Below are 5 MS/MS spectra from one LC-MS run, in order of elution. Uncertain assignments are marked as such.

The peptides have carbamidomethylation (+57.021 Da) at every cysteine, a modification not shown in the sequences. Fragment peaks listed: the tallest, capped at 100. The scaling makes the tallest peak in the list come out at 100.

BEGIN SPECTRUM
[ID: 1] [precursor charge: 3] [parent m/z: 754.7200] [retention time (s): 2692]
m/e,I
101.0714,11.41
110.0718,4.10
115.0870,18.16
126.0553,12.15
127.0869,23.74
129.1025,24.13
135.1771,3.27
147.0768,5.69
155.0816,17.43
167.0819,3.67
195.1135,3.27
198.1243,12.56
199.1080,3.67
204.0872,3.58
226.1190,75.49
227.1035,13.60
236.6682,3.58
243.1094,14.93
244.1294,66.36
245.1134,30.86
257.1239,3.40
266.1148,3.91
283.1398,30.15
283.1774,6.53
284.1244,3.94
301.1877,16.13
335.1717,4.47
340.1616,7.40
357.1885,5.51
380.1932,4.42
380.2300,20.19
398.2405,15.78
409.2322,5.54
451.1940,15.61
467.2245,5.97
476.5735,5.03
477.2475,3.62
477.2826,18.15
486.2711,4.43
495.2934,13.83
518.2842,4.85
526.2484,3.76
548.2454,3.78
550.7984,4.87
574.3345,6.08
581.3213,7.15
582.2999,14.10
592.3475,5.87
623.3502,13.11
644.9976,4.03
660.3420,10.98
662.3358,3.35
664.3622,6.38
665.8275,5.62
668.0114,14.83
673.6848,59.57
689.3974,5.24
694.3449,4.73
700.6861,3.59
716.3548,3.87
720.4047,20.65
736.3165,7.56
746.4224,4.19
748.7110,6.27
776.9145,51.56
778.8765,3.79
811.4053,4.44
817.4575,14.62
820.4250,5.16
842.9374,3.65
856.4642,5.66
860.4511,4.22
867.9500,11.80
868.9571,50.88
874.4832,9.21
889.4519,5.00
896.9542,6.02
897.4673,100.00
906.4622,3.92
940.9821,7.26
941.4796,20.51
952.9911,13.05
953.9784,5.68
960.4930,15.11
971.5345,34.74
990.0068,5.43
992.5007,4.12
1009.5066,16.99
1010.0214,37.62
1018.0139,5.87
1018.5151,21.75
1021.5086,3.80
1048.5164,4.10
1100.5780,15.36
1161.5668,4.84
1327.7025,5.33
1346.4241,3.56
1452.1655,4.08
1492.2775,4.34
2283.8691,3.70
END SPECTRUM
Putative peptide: AGNPQGPSPQGGNKPQGPPPPPGK isolated at M+1
Conf.: 0.90
Calculated mass: 2260.1349 Da | Bonds covered: 15 of 23 | Measured neutral mass: 2261.138 Da (M+1 peak)
Interpreted peaks:
897.4673: y19 2+
673.6848: y21 3+
776.9145: y16 2+
868.9571: y18 2+
1010.0214: y21 2+
971.5345: y10
283.1398: PQG internal
129.1025: y1-H2O
380.2300: y4-H2O
301.1877: y3
398.2405: y4
451.1940: b5-NH3
243.1094: b3
582.2999: PQGGNK internal
495.2934: y5
952.9911: y20-NH3 2+
101.0714: a2
874.4832: y9
340.1616: b4
283.1774: y3-H2O
664.3622: y14 2+
748.7110: prec-NH3 3+
467.2245: PQGPS internal
592.3475: y6
357.1885: GGNK internal
1327.7025: y14
689.3974: y7
820.4250: y17 2+
694.3449: b15 2+
486.2711: y10 2+
380.1932: PQGP internal
860.4511: y18-NH3 2+
746.4224: y8
477.2475: PQGPP internal

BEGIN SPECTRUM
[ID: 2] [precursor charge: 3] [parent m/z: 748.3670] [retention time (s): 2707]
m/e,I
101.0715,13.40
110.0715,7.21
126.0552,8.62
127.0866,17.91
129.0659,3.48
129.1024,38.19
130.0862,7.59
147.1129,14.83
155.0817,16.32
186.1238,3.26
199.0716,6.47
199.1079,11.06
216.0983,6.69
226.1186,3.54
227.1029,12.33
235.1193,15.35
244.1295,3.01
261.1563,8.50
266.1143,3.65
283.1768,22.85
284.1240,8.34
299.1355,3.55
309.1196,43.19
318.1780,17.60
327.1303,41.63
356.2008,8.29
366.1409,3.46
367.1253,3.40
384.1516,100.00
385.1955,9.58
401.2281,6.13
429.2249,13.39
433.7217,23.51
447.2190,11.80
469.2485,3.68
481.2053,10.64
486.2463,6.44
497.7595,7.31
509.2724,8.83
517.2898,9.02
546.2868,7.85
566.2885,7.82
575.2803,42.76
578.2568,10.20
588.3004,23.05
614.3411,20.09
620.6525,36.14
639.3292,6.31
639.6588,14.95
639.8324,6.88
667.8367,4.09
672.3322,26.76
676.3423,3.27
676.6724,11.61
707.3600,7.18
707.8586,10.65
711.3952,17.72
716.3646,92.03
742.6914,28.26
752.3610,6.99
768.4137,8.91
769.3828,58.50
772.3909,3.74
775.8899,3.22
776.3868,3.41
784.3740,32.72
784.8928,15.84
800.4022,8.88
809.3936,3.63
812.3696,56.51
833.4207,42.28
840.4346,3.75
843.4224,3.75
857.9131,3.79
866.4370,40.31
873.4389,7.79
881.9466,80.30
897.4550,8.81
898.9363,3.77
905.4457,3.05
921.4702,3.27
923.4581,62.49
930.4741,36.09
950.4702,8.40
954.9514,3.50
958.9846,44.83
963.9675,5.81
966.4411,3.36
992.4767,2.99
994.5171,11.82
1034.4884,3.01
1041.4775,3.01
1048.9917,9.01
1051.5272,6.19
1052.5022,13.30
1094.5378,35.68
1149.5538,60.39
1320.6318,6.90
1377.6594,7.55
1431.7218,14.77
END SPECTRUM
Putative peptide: (pyro)-QSQGPPPHPGKPEGPPPQEGNK
Conf.: 0.99
Calculated mass: 2242.0767 Da | Bonds covered: 20 of 21 | Measured neutral mass: 2242.079 Da
Interpreted peaks:
384.1516: b4
716.3646: y14 2+
881.9466: y17 2+
923.4581: y9
1149.5538: y11
769.3828: y7
812.3696: b8
958.9846: y19 2+
309.1196: b3-H2O
575.2803: y5
833.4207: y16 2+
327.1303: b3
866.4370: y8
129.1024: y1-H2O
930.4741: y18 2+
1094.5378: b11
784.3740: a8
742.6914: prec-NH3 3+
672.3322: y6
433.7217: y8 2+
283.1768: PGK internal
614.3411: PPHPGK internal
127.0866: GP-CO internal
318.1780: y3
155.0817: GP internal
784.8928: y15 2+
235.1193: PH internal
639.6588: y19 3+
147.1129: y1
1431.7218: y14
101.0715: imm(Q)
429.2249: PPPH internal
1052.5022: y10
227.1029: PE internal
447.2190: y4
199.1079: PE-CO internal
707.8586: y14-NH3 2+
481.2053: b5
578.2568: b6
385.1955: y7 2+
517.2898: PHPGK internal
1048.9917: b21 2+
509.2724: PGKPE internal
261.1563: y2
950.4702: y19-NH3 2+
284.1240: PEG internal
873.4389: y17-NH3 2+
130.0862: y1-NH3
1377.6594: b14
110.0715: imm(H)
707.3600: y14-H2O 2+
752.3610: y7-NH3
1320.6318: b13
639.8324: y12 2+ isotope
216.0983: SQ internal
199.0716: b2
486.2463: PPHPG internal
639.3292: y12 2+
667.8367: y13 2+
898.9363: b18 2+
266.1143: PEG-H2O internal
299.1355: a3
226.1186: PQ internal
954.9514: b19-NH3 2+
366.1409: b4-H2O
776.3868: y15-NH3 2+
367.1253: b4-NH3
966.4411: b10
921.4702: y18-H2O 2+
186.1238: GK internal
775.8899: y15-H2O 2+
905.4457: y9-H2O
244.1295: y2-NH3
1034.4884: y10-H2O

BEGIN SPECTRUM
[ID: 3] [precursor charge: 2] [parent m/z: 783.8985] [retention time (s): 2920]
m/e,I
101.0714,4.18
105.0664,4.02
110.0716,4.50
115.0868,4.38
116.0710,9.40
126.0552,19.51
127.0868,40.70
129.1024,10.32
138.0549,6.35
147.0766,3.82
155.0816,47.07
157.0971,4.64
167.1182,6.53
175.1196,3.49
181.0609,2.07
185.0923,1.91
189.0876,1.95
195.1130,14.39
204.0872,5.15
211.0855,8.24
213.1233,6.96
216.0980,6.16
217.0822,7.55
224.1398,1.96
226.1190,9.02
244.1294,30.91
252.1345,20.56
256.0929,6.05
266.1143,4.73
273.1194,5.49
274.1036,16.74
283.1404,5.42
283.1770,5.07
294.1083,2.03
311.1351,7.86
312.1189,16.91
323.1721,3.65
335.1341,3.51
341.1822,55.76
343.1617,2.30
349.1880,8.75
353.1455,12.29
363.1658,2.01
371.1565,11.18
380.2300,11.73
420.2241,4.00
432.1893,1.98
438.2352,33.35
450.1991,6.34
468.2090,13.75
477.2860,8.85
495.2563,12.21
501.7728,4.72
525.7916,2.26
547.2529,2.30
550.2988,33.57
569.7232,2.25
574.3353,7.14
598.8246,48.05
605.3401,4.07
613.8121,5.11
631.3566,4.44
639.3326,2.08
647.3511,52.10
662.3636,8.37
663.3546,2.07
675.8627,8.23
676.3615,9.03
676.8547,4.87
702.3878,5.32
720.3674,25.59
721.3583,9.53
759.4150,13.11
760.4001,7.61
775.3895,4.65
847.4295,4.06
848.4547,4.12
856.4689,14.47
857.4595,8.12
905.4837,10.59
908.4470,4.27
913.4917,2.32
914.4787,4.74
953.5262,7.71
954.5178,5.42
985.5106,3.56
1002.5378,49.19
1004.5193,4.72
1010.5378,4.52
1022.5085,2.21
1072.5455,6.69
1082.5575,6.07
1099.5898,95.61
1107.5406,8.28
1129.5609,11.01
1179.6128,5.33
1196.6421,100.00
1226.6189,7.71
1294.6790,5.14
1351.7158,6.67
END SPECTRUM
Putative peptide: SQ(deam)GPPPPGKPQGPPPQ
Conf.: 0.99
Calculated mass: 1565.7838 Da | Bonds covered: 12 of 15 | Measured neutral mass: 1565.782 Da
Interpreted peaks:
1196.6421: y12
1099.5898: y11
341.1822: y3
647.3511: y13 2+
1002.5378: y10
598.8246: y12 2+
155.0816: GP internal
127.0868: GP-CO internal
550.2988: y11 2+
438.2352: y4
244.1294: y2
720.3674: y7
252.1345: GPP internal
274.1036: b3
195.1130: PP internal
468.2090: b5
353.1455: b4-H2O
495.2563: y5
380.2300: PPGK internal
371.1565: b4
1129.5609: b12
905.4837: y9
676.3615: y14 2+ isotope
226.1190: y2-H2O
477.2860: PPPGK internal
349.1880: GPPP internal
675.8627: y14 2+
1226.6189: b13
217.0822: b2
574.3353: PPPPGK internal
1072.5455: b11
167.1182: PP-CO internal
450.1991: b5-H2O
1082.5575: y11-NH3
256.0929: b3-H2O
283.1404: PQG internal
1179.6128: y12-NH3
613.8121: b13 2+
283.1770: PGK internal
501.7728: y10 2+
775.3895: prec-NH3 2+
101.0714: imm(Q)
605.3401: PPGKPQ internal
847.4295: b9
420.2241: y4-H2O
147.0766: y1
323.1721: y3-H2O
985.5106: y10-NH3
547.2529: b6-H2O
343.1617: a4
189.0876: a2

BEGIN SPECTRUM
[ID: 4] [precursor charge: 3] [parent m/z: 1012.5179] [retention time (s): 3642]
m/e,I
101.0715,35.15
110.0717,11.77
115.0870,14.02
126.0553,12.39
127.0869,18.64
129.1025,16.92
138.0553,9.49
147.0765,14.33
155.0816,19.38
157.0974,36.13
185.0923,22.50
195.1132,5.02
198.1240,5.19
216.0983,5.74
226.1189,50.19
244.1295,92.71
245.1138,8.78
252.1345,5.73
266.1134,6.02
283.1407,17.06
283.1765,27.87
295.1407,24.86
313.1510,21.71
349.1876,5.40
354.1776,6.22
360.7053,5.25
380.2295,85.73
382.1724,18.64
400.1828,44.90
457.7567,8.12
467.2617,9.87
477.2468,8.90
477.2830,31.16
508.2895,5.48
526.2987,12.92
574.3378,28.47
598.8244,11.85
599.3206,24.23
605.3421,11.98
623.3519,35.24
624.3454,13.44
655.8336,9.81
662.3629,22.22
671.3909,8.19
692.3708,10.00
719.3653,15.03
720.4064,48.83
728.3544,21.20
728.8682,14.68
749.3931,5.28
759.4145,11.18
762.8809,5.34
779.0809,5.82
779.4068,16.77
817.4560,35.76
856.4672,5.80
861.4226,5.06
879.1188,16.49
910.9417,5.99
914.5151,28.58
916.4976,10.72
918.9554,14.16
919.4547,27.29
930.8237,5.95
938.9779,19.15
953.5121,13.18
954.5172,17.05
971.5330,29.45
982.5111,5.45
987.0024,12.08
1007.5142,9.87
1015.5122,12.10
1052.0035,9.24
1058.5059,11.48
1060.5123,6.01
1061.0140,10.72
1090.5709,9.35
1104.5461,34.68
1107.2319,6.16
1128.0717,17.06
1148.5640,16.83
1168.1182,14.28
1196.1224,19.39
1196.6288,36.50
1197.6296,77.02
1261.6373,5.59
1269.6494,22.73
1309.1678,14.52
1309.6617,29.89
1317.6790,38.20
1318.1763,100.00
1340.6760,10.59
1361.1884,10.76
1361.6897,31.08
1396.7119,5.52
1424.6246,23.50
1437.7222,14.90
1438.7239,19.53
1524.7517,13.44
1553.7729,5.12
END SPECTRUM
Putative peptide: SARSPPGKPQGPPPQGGNQPQ(deam)GPPPPPGKPQ
Conf.: 0.60
Could also be: SARSPPGKPQGPPPQGGN(deam)QPQGPPPPPGKPQ (0.20); SARSPPGKPQGPPPQGGNQ(deam)PQGPPPPPGKPQ (0.15)
Measured neutral mass: 3034.532 Da
Interpreted peaks (best match):
1318.1763: y27 2+ isotope
244.1295: y2
380.2295: PPGK internal
1197.6296: y12
226.1189: y2-H2O
720.4064: y7
1317.6790: y27 2+
817.4560: y8
623.3519: y6
101.0715: imm(Q)
477.2830: PPGKP internal
1361.6897: y28 2+ isotope
1309.6617: y27-NH3 2+ isotope
971.5330: y10
914.5151: y9
574.3378: PPPPGK internal
283.1765: PGK internal
599.3206: y12 2+
283.1407: PQG internal
1128.0717: y23 2+
954.5172: y10-NH3
1309.1678: y27-NH3 2+
147.0765: y1
526.2987: y5
1015.5122: y21 2+
987.0024: y20 2+
605.3421: PPGKPQ internal
1361.1884: y28 2+
477.2468: PQGPP internal
457.7567: y9 2+
252.1345: PPG internal
1396.7119: b29 2+
508.2895: PGKPQ internal
349.1876: GPPP internal
360.7053: y7 2+
1553.7729: y16

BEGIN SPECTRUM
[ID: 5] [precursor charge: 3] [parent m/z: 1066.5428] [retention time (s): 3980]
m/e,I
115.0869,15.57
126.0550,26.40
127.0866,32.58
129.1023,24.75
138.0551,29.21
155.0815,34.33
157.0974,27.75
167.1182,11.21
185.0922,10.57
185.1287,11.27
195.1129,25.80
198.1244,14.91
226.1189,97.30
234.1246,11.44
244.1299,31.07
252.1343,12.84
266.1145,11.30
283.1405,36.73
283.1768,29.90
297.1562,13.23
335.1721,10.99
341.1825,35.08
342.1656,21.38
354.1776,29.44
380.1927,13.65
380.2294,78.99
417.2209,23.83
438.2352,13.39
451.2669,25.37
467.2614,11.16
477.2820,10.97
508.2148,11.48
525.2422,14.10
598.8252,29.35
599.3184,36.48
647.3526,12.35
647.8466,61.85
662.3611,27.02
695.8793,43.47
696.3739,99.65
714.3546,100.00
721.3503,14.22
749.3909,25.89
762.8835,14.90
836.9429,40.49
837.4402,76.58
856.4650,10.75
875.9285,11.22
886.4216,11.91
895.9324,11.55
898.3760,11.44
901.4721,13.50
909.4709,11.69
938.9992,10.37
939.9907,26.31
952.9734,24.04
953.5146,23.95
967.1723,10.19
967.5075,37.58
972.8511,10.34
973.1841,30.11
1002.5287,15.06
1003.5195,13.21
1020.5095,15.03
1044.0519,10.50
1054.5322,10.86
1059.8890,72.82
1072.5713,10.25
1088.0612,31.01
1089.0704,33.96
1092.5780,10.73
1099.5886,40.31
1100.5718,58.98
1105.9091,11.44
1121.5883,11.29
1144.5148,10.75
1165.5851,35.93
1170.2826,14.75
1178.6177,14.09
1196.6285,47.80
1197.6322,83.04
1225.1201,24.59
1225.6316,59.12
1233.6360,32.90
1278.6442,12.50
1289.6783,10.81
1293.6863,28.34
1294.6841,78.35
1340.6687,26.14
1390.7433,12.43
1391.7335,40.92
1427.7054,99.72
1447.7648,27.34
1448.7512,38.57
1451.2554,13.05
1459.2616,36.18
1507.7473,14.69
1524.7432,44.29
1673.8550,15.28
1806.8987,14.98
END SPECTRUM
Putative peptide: SPPGKPQGPPPQGGNQPQGPPPPPGKPQ(deam)GPPPQ
Conf.: 0.98
Calculated mass: 3196.6054 Da | Bonds covered: 16 of 32 | Measured neutral mass: 3196.607 Da
Interpreted peaks:
696.3739: y14 2+
226.1189: y2-H2O
1197.6322: y12
380.2294: PPGK internal
1294.6841: y13
837.4402: y17 2+
647.8466: y13 2+
1225.6316: b13
1100.5718: y11
1524.7432: b16
1391.7335: y14
1448.7512: y15
283.1405: PQG internal
599.3184: y12 2+
341.1825: y3
244.1299: y2
283.1768: PGK internal
354.1776: QPQ internal
157.0974: a2
749.3909: b8
1225.1201: y25 2+
1673.8550: y17
1806.8987: b19
762.8835: b16 2+
1507.7473: b16-NH3
721.3503: y7
380.1927: PQGP internal
901.4721: y18 2+
438.2352: y4
1003.5195: y10
252.1343: PPG internal
1278.6442: b27-H2O 2+
467.2614: b5
477.2820: PPGKP internal
185.0922: b2

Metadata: This one is from Homo sapiens. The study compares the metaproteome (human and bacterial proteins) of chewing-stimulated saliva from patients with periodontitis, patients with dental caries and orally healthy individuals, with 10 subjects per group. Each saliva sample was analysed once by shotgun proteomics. Fragment ions were generated by HCD.